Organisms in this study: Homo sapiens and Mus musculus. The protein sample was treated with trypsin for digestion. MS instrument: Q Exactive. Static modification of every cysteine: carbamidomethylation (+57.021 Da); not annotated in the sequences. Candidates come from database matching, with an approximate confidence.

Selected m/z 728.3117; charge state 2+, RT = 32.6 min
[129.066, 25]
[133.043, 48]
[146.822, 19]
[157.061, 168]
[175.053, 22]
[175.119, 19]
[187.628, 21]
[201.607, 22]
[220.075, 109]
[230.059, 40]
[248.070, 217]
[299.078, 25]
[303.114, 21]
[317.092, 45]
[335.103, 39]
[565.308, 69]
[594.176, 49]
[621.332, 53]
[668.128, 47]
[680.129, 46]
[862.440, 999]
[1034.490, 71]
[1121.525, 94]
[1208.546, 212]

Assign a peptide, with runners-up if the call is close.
{"CSSSGDPAEYNLR": "99%"}

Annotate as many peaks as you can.
175.119 [y(1)], 565.308 [y(4)], 862.440 [y(7)], 1034.490 [y(9)], 1121.525 [y(10)], 1208.546 [y(11)], 248.070 [b(2)], 335.103 [b(3)], 594.176 [b(6)], 230.059 [b(2)-H2O], 317.092 [b(3)-H2O], 133.043 [a(1)], 220.075 [a(2)]

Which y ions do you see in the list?
y1, y4, y7, y9, y10 and y11.

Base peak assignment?
For m/z 862.440, the assignment is y(7): the last 7 residues (PAEYNLR), charge 1+.

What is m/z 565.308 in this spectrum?
m/z 565.308 is y(4): the last 4 residues (YNLR), charge 1+.